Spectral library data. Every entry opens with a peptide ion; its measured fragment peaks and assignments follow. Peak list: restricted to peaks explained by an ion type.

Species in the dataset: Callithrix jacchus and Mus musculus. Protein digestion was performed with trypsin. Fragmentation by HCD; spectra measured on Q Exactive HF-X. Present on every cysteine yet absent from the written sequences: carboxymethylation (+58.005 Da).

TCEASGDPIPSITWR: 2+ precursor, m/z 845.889
1299.67:8 <y12>
1228.63:18 <y11>
1141.61:15 <y10>
1084.58:6 <y9>
969.55:100 <y8>
759.41:70 <y6>
722.22:7 <b7>
463.15:12 <b4>
462.24:15 <y3>
392.11:23 <b3>
362.10:8 <internal-CEA>
263.07:29 <b2>
235.07:27 <a2>
175.12:13 <y1>
Confidence in the match: 99%

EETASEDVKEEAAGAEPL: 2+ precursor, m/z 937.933
1646.70:6 <b16>
1517.65:2 <b15>
1247.53:2 <b11>
1118.48:2 <b10>
873.41:1 <y17(2+)>
861.35:2 <b8>
843.34:2 <b8-H2O>
762.28:2 <b7>
744.27:2 <b7-H2O>
557.30:2 <y6>
500.20:2 <b5-H2O>
431.18:1 <b4>
413.17:4 <b4-H2O>
387.19:1 <internal-KEE>
360.14:2 <b3>
358.20:2 <y3>
342.13:4 <b3-H2O>
340.18:2 <y3-H2O>
329.15:2 <internal-EAAG>
259.09:4 <b2>
258.11:1 <internal-GAE>
241.08:2 <b2-H2O>
231.10:2 <a2>
229.15:100 <y2>
201.09:2 <internal-EA>
132.10:7 <y1>
129.07:2 <internal-AG>
Confidence in the match: 99%